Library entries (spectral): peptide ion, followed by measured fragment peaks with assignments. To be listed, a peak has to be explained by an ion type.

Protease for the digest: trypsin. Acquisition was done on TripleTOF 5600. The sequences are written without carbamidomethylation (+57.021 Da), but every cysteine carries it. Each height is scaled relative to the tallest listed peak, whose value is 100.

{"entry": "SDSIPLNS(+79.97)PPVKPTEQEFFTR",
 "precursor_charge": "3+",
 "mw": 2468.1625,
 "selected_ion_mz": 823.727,
 "productMz": [203.067, 272.085, 290.098, 375.188, 385.171, 403.182, 422.276, 727.356, 817.718, 827.390, 936.489, 956.445, 1057.500, 1136.552, 1154.548, 1282.641, 1575.818, 1742.831, 1758.867, 1969.021, 2048.957, 2067.001, 2469.171],
 "I": [8, 34, 28, 8, 23, 12, 3, 2, 1, 2, 1, 1, 1, 1, 20, 4, 6, 2, 2, 29, 2, 100, 29],
 "label": ["b2", "b3-18", "b3", "a4", "b4-18", "b4", "internal PPVK", "b7", "prec-18^3", "y6", "y16-98^2", "y7", "y8", "y9-18", "y9", "y10", "y13", "y14", "y15-98", "y17-98", "y17-18", "y17", "prec"]}
Estimated probability: 0.99

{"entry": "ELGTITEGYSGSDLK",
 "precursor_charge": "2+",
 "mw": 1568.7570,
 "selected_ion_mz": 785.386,
 "productMz": [136.078, 147.111, 225.123, 347.121, 383.196, 401.198, 496.280, 514.289, 597.323, 606.312, 769.371, 783.390, 826.388, 955.455, 1056.485, 1169.570, 1327.639, 1569.758],
 "I": [4, 4, 18, 8, 39, 14, 15, 10, 8, 28, 12, 6, 54, 19, 96, 19, 15, 100],
 "label": ["imm Y", "y1", "b2-18", "internal SGSD", "b4-18", "b4", "b5-18", "b5", "b6-18", "y6", "y7", "b8-18", "y8", "y9", "y10", "y11", "y13", "prec"]}
Estimated probability: 0.99

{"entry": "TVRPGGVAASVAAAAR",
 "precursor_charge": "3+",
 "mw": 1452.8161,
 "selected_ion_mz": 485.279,
 "productMz": [143.082, 158.094, 173.130, 175.119, 212.103, 214.118, 229.131, 240.135, 246.156, 258.144, 300.165, 317.195, 329.182, 357.224, 382.209, 388.230, 439.746, 442.243, 459.266, 540.322, 558.332, 568.319, 639.389, 645.367, 667.388, 698.385, 710.428, 716.401, 738.424, 769.429, 781.466, 787.435, 809.459, 868.496, 878.480, 896.493, 977.543],
 "I": [11, 9, 7, 13, 10, 9, 14, 5, 5, 5, 9, 15, 3, 15, 6, 39, 6, 3, 100, 9, 21, 34, 35, 30, 36, 3, 21, 10, 41, 2, 15, 3, 11, 6, 32, 4, 4],
 "label": ["internal AA", "y1-17", "a2", "y1", "internal PGG", "internal GGV", "y2-17", "internal ASV-18", "y2", "internal ASV", "y3-17", "y3", "internal VAAS", "b3", "internal PGGVA", "y4", "b10-18^2", "y5-17", "y5", "a6", "y6", "b6", "a7", "y7", "b7", "y8-18", "a8", "y8", "b8", "y9-18", "a9", "y9", "b9", "y10-18", "b10-18", "b10", "b11-18"]}
Estimated probability: 0.99

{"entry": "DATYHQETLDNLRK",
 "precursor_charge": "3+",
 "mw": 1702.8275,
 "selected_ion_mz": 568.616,
 "productMz": [110.070, 159.075, 187.071, 266.123, 286.185, 288.115, 301.131, 303.216, 384.168, 402.174, 530.244, 530.336, 628.340, 645.366, 741.426, 758.449, 828.331, 845.349, 859.497, 928.371, 946.390, 988.541, 1041.482, 1098.597, 1099.571, 1116.593, 1174.507, 1253.670, 1416.727, 1517.766, 1703.844],
 "I": [26, 34, 15, 16, 8, 11, 25, 8, 7, 15, 12, 36, 3, 52, 5, 27, 4, 10, 16, 10, 16, 17, 4, 2, 12, 19, 5, 33, 19, 29, 100],
 "label": ["imm H", "a2", "b2", "internal HQ", "y2-17", "b3", "internal YH", "y2", "internal TYH-18", "internal TYH", "b9^2", "y4", "y5-17", "y5", "y6-17", "y6", "b7-17", "b7", "y7", "b8-18", "b8", "y8", "b9-18", "y9-18", "y9-17", "y9", "b10", "y10", "y11", "y12", "prec"]}
Estimated probability: 0.99